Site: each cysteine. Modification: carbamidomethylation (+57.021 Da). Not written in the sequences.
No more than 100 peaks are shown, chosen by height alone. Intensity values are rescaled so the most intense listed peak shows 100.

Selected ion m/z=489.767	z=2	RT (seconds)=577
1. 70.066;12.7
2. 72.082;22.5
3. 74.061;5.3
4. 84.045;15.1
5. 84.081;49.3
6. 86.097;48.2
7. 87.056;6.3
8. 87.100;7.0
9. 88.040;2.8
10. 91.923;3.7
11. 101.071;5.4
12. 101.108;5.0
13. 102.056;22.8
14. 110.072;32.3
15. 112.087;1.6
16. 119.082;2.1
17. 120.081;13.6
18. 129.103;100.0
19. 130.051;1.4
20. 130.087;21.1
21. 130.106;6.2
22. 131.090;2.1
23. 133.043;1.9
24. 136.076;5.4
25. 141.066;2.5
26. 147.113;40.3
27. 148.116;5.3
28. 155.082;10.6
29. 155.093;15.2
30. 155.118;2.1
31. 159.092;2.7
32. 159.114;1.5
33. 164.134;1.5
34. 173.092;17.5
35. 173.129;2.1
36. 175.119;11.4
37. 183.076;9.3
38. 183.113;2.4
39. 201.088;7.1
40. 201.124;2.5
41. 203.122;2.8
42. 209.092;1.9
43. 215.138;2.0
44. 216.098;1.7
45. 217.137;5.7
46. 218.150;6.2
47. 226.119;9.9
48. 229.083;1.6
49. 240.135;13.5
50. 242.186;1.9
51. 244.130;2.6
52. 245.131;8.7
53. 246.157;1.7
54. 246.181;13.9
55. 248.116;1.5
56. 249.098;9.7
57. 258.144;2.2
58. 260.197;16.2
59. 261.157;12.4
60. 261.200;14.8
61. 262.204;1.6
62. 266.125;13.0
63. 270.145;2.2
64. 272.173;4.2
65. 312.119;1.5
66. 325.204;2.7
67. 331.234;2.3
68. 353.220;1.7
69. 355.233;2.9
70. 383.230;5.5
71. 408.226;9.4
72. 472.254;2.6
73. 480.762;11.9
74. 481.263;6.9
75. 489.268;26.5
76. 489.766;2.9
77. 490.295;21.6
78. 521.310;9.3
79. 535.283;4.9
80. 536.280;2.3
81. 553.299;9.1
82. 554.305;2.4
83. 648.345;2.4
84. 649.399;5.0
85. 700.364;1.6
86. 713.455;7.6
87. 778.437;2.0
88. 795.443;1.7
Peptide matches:
1. EAEKIFNK: very strong
Modified residues: none
Monoisotopic mass: 977.5182 Da
Cleavages seen: 6 of 7
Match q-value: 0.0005
Neutral mass: 977.519 Da
Residues the ladder does not order: E1-A2
Annotated peaks: {"84.05": "immonium E-H2O", "84.08": "immonium K-NH3", "86.10": "immonium L/I", "87.06": "immonium N", "87.10": "immonium L/I iso1", "101.11": "immonium K", "102.06": "a1", "120.08": "immonium F", "129.10": "y1-H2O", "130.09": "y1-NH3", "130.11": "y1-H2O iso1", "131.09": "y1-NH3 iso1", "147.11": "y1", "148.12": "y1 iso1", "173.09": "a2", "183.08": "b2-H2O", "201.09": "b2", "244.13": "y2-NH3", "261.16": "y2", "312.12": "b3-H2O", "325.20": "y5++", "408.23": "y3", "480.76": "p-H2O++", "481.26": "p-H2O++ iso1", "489.77": "p++", "521.31": "y4", "553.30": "b5-H2O", "554.31": "b5-H2O iso1", "649.40": "y5", "700.36": "b6-H2O"}

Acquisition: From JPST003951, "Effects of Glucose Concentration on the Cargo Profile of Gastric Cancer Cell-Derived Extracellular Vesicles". The sample material stems from Mus musculus. Experimental condition: strain: GAN-KP gastric cancer cells; material: extracellular vesicles from conditioned medium. The peptides come from proteins digested with trypsin. Note that the instrument was Q Exactive.